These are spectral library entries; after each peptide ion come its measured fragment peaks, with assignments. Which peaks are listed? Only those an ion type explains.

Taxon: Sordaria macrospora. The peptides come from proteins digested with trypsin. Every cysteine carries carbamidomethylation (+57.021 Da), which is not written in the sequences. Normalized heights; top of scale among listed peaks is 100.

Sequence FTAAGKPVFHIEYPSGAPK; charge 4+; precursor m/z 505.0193
147.113	36	y(1)
221.128	53	a(2)
226.154	18	y(2)-H2O
231.112	17	b(2)-H2O
244.165	100	y(2)
249.123	25	b(2)
313.150	15	internal-PSGA
556.309	48	y(6)
590.319	17	y(17)³⁺
719.369	37	y(7)
848.411	55	y(8)
961.499	35	y(9)
1098.548	20	y(10)
1298.677	20	b(12)
1441.744	84	y(13)
1697.899	19	y(16)
Posterior probability: 99%

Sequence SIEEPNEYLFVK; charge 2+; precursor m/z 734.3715
102.055	6	Imm-E
120.081	11	Imm-F
130.086	8	y(1)-NH3
136.075	12	Imm-Y
147.112	12	y(1)
173.128	100	a(2)
201.123	39	b(2)
212.102	5	internal-PN
231.097	6	internal-EE-CO
241.081	6	internal-EE-H2O
243.133	7	internal-IE
246.181	6	y(2)
259.093	12	internal-EE
312.154	2	b(3)-H2O
330.165	14	b(3)
341.143	10	internal-EPN
393.249	10	y(3)
459.206	3	b(4)
504.208	8	internal-PNEY
505.273	11	y(8)²⁺
506.331	10	y(4)
669.399	12	y(5)
764.361	10	internal-PNEYLF
798.432	6	y(6)
912.470	9	y(7)
992.492	2	y(8)-NH3
1009.537	71	y(8)
1120.560	3	y(9)-H2O
1138.583	14	y(9)
1249.590	6	y(10)-H2O
1267.617	23	y(10)
Posterior probability: 99%

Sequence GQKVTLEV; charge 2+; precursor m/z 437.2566
72.082	100	Imm-V
74.061	6	Imm-T
84.045	20	Imm-E-H2O
84.082	27	Imm-K-NH3
86.097	64	Imm-L/I
102.055	47	Imm-E
118.087	100	y(1)
158.093	3	a(2)
186.087	15	b(2)
187.144	8	internal-TL-CO
215.139	12	internal-TL
229.118	67	y(2)-H2O
243.134	10	internal-LE
247.129	7	y(2)
297.157	4	b(3)-NH3
314.183	4	b(3)
329.220	3	internal-KVT
344.182	3	internal-TLE
395.241	8	b(4)-H2O
413.250	13	b(4)
443.249	6	y(4)-H2O
496.286	5	b(5)-H2O
497.271	5	b(5)-NH3
514.297	15	b(5)
609.375	9	b(6)-H2O
610.353	8	b(6)-NH3
627.385	17	b(6)
688.417	7	y(6)
Posterior probability: 99%

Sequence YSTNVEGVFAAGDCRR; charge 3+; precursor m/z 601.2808
136.076	100	Imm-Y
175.119	11	y(1)
223.108	32	a(2)
233.092	11	b(2)-H2O
251.103	16	b(2)
491.247	18	y(3)
610.783	10	y(11)-NH3²⁺
668.825	14	y(12)²⁺
725.846	15	y(13)²⁺
776.367	18	y(14)²⁺
788.343	9	y(7)-NH3
819.882	9	y(15)²⁺
1108.532	58	y(10)
1237.573	80	y(11)
1621.747	13	y(15)-NH3
Posterior probability: 99%

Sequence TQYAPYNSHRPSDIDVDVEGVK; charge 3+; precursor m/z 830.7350
202.118	2	a(2)
212.101	3	b(2)-H2O
230.113	44	b(2)
303.202	8	y(3)
375.163	2	b(3)-H2O
393.176	20	b(3)
432.243	4	y(4)
464.214	3	b(4)
531.313	8	y(5)
646.337	2	y(6)
745.410	6	y(7)
755.357	3	internal-PYNSHR
860.427	2	y(8)
883.929	2	y(16)²⁺
973.518	5	y(9)
980.434	1	b(17)²⁺
1049.498	4	y(19)²⁺
1123.026	2	b(20)²⁺
1131.036	4	y(20)²⁺
1272.633	3	y(12)
2009.962	10	y(18)-NH3
2026.978	100	y(18)
2080.973	2	y(19)-NH3
2372.113	4	y(21)-NH3
Posterior probability: 99%